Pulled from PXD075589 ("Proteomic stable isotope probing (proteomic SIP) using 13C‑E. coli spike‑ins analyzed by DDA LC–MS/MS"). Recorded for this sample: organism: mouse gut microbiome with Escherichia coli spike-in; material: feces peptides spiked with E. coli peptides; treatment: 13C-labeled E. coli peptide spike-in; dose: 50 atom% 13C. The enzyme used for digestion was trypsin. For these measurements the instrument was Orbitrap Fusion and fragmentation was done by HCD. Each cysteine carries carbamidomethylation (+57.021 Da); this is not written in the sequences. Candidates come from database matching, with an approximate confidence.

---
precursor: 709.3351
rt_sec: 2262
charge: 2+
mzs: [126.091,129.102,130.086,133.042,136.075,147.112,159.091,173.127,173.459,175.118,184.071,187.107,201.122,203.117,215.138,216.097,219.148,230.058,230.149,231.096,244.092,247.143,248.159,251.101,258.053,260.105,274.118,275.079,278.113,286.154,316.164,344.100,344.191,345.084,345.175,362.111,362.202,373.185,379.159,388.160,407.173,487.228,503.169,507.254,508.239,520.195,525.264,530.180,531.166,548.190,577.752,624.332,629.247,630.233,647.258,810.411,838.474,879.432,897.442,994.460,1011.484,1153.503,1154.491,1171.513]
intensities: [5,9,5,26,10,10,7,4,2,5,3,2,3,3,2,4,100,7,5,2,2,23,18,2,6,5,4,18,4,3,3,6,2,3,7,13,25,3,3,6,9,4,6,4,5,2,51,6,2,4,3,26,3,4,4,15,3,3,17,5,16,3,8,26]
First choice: FVCNSWVYNTK [confident, 99%]
Theoretical neutral mass: 1416.6496 Da
Intensity explained: 86%
Cleavages seen: 9 of 10
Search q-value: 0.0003
Measured neutral mass: 1416.656 Da
Residues whose order the peaks leave open: F1-V2
Labelled peaks:
147.112 → y1
248.159 → y2
362.202 → y3
525.264 → y4
624.332 → y5
810.411 → y6
897.442 → y7
1011.484 → y8
1171.513 → y9
247.143 → b2
407.173 → b3
129.102 → y1-H2O
130.086 → y1-NH3
230.149 → y2-H2O
344.191 → y3-H2O
345.175 → y3-NH3
507.254 → y4-H2O
508.239 → y4-NH3
879.432 → y7-H2O
994.460 → y8-NH3
1153.503 → y9-H2O
1154.491 → y9-NH3
577.752 → y9-NH3²⁺
219.148 → a2
216.097 → internal NT
260.105 → internal VC
274.118 → internal SW
275.079 → internal CN
278.113 → internal YN
286.154 → internal WV
344.100 → internal CNS-H2O
362.111 → internal CNS
373.185 → internal SWV
379.159 → internal YNT
388.160 → internal NSW
487.228 → internal NSWV
548.190 → internal CNSW
133.042 → imm. C(cam)
136.075 → imm. Y
159.091 → imm. W